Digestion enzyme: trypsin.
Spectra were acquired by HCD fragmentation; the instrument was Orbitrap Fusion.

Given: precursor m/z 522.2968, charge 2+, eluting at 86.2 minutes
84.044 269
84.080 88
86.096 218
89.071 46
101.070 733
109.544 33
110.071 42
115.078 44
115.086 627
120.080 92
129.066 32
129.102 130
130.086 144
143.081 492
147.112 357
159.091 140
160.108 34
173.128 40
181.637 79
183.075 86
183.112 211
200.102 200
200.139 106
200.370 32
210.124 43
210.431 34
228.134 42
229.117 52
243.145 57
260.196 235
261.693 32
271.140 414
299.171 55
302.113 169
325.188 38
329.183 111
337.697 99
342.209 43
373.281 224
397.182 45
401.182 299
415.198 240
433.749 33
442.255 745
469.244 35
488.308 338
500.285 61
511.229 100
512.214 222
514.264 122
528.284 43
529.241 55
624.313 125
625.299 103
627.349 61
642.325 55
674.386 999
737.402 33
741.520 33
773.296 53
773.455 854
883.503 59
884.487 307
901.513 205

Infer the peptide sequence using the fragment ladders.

Precursor (2+) at m/z 522.2968: neutral mass 1042.579 Da.

Start at 19.018 (water plus a proton) and follow the y series from the C-terminus:
y1 147.112: +128.094 = K
y2 260.196: +113.084 = L/I
y3 373.281: +113.085 = L/I
y4 488.308: +115.027 = D
y5 674.386: +186.078 = W
y6 773.455: +99.069 = V
y7 901.513: +128.058 = Q
Delta mass, final y ion to intact peptide (MH+): 142.07 = perhaps A + A

b ladder (N-terminus first), start = proton (1.007):
b2 143.081: +142.074 = perhaps A + A
b3 271.140: +128.059 = Q

What the steps support is [142.074]QVWDLLK; they leave the rest open. L = Leu or Ile.

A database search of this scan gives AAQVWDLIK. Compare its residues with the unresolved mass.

AA weighs 142.074, for the gap of 142.074.
Whole peptide: calculated 1042.581 Da, measured 1042.579.

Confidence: secure
Ion assignments:
* 674.39 = y5
* 773.46 = y6
* 442.26 = y7-H2O^2
* 101.07 = imm Q
* 115.09 = a2
* 143.08 = b2
* 271.14 = b3
* 147.11 = y1
* 488.31 = y4
* 884.49 = y7-NH3
* 401.18 = int VWD
* 84.04 = imm Q-NH3
* 415.20 = int WDL
* 260.20 = y2
* 373.28 = y3
* 86.10 = imm L/I
* 901.51 = y7
* 200.10 = int AQ
* 302.11 = int WD
* 130.09 = y1-NH3
* 159.09 = imm W
* 129.10 = y1-H2O
* 514.26 = int VWDL
* 329.18 = y5-NH3^2
* 200.14 = int QV-CO
* 337.70 = y5^2
* 84.08 = imm K-NH3
* 883.50 = y7-H2O
* 243.15 = a3
* 299.17 = int AQV
* 529.24 = int QVWD
* 229.12 = int DL
* 528.28 = int WDLI
* 228.13 = int QV